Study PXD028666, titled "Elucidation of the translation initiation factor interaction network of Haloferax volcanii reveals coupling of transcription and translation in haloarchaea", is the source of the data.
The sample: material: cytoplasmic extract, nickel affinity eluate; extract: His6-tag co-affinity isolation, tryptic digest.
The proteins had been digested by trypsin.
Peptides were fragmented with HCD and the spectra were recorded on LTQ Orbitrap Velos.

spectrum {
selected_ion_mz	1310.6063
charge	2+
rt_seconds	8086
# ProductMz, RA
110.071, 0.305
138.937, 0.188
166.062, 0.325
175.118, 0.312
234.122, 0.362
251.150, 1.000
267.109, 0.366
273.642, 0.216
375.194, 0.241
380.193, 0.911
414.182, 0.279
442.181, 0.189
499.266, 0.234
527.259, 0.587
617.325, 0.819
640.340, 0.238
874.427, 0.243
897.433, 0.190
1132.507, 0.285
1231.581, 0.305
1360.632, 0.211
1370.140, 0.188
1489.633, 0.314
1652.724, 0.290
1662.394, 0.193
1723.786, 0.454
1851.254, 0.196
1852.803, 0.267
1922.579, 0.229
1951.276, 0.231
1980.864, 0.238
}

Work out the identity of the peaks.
[(175.118, "y1 +R"), (375.194, "y3 +AE"), (617.325, "y5 +EI"), (874.427, "y8 +AAD"), (1132.507, "y10 +EE"), (1231.581, "y11 +V"), (1360.632, "y12 +E"), (1652.724, "y14 +YE"), (1852.803, "y16 +EA"), (1980.864, "y17 +Q"), (251.150, "b2 +IH"), (380.193, "b3 +E"), (527.259, "b4 +F"), (640.340, "b5 +L"), (897.433, "b7 +QE"), (499.266, "a4"), (267.109, "internal HE"), (110.071, "imm. H")]

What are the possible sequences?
{"IHEFLQEAYEEVEEAADEIAER": 0.99}

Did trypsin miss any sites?
None.

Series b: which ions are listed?
b2, b3, b4, b5 and b7.